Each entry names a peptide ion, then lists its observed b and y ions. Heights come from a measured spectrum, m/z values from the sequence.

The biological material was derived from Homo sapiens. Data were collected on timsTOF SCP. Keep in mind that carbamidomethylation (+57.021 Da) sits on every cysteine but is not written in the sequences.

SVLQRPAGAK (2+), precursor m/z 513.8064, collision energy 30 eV
218.150 969 y(2)
346.208 841 y(4)
428.250 653 b(4)
443.261 208 y(5)
584.352 663 b(5)
599.362 653 y(6)
681.404 277 b(6)
727.421 999 y(7)
752.441 445 b(7)
809.463 732 b(8)
840.505 643 y(8)
880.500 89 b(9)

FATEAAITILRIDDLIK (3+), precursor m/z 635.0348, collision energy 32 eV
320.160 768 b(3)
373.281 538 y(3)
488.308 721 y(4)
520.240 307 b(5)
591.277 254 b(6)
600.372 514 y(10)^2+
656.914 609 y(11)^2+
692.432 727 y(12)^2+
716.419 290 y(6)
727.951 721 y(13)^2+
792.472 875 y(14)^2+
842.996 757 y(15)^2+
872.520 414 y(7)
878.514 857 y(16)^2+
878.996 999 b(16)^2+

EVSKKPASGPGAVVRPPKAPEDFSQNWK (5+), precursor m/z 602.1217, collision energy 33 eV
229.118 777 b(2)
444.245 721 b(4)
447.235 601 y(3)
572.340 481 b(5)
575.294 962 y(4)
575.762 999 y(9)^2+
604.835 962 b(13)^2+
611.280 906 y(10)^2+
662.326 740 y(5)
732.420 999 b(15)^2+
740.430 500 b(7)
780.946 805 b(16)^2+
809.394 564 y(6)
850.431 620 y(14)^2+
884.484 194 b(9)
924.421 796 y(7)
929.039 694 b(19)^2+
1053.464 657 y(8)
1062.055 481 y(19)^2+
1090.566 185 y(20)^2+
1150.516 657 y(9)
1439.272 83 y(27)^2+

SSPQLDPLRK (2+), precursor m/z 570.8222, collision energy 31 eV
400.183 490 b(4)
513.267 326 b(5)
513.351 999 y(4)
628.294 514 b(6)
628.378 890 y(5)
741.462 356 y(6)
869.520 336 y(7)
966.573 351 y(8)

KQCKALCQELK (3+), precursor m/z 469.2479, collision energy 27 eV
260.197 687 y(2)
509.252 659 b(8)^2+
573.773 659 b(9)^2+
616.324 893 b(5)
630.315 886 b(10)^2+
639.321 999 y(10)^2+
1146.539 545 b(9)

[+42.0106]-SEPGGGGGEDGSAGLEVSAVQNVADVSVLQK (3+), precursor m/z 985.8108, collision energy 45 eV
275.171 766 y(2)
388.255 894 y(3)
413.167 443 b(4)
470.188 736 b(5)
487.324 743 y(4)
527.210 466 b(6)
574.356 781 y(5)
584.231 496 b(7)
673.424 315 y(6)
729.402 999 y(14)^2+
778.936 428 y(15)^2+
788.451 631 y(7)
859.488 638 y(8)
942.344 398 b(11)
958.557 593 y(9)
1036.055 68 y(21)^2+
1072.600 518 y(10)
1200.658 638 y(11)
1270.518 270 b(15)
1370.764 135 y(13)

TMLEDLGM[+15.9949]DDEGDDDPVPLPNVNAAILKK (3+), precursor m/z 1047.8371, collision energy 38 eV
475.222 262 b(4)
501.376 399 y(4)
534.332 999 y(10)^2+
572.413 277 y(5)
590.249 410 b(5)
639.401 657 y(12)^2+
703.333 235 b(6)
737.461 91 y(14)^2+
907.390 273 b(8)
910.002 456 y(17)^2+
938.512 270 y(18)^2+
1022.417 95 b(9)
1220.089 300 y(23)^2+

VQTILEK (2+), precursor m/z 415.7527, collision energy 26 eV
228.134 864 b(2)
329.182 429 b(3)
389.239 461 y(3)
502.324 672 y(4)
603.371 999 y(5)
731.430 577 y(6)

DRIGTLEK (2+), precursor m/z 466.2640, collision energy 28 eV
276.155 534 y(2)
385.219 700 b(3)
389.239 368 y(3)
442.241 978 b(4)
490.287 354 y(4)
543.289 846 b(5)
547.309 465 y(5)
656.373 999 b(6)
660.393 395 y(6)
785.415 548 b(7)

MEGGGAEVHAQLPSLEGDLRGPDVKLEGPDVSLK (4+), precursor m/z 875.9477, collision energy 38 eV
347.229 754 y(3)
375.133 871 b(4)
592.848 818 y(11)^2+
632.234 669 b(7)
731.303 659 b(8)
861.991 999 y(16)^2+
868.362 637 b(9)
1012.537 893 y(19)^2+
1159.047 829 b(23)^2+
1184.688 595 y(11)

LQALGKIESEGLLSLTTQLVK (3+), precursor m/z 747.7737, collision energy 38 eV
359.265 349 y(3)
487.324 747 y(4)
689.419 335 y(6)
802.503 999 y(7)
889.535 210 y(8)
1002.619 615 y(9)
1126.610 259 b(11)

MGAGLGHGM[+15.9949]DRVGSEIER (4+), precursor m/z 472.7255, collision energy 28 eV
260.106 617 b(3)
304.162 659 y(2)
417.246 336 y(3)
430.212 470 b(5)
473.259 483 y(8)^2+
487.233 216 b(6)
530.773 755 y(9)^2+
546.288 262 y(4)
604.290 354 y(10)^2+
632.801 999 y(11)^2+
633.320 87 y(5)
690.342 244 y(6)
701.331 309 y(12)^2+
729.841 566 y(13)^2+
789.410 313 y(7)
814.894 447 y(15)^2+
850.413 410 y(16)^2+
945.511 170 y(8)

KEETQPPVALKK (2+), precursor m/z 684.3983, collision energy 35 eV
387.187 325 b(3)
388.292 310 y(3)
459.329 341 y(4)
488.235 283 b(4)
616.294 318 b(5)
655.450 758 y(6)
752.503 999 y(7)
880.561 153 y(8)
909.468 245 b(8)
980.505 283 b(9)
981.609 754 y(9)
1093.589 180 b(10)
1110.652 245 y(10)
1239.694 329 y(11)

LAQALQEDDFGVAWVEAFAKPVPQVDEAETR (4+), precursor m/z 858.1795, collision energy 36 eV
313.187 962 b(3)
476.246 819 y(4)
522.751 999 y(9)^2+
1036.526 834 y(18)^2+
1131.532 188 b(10)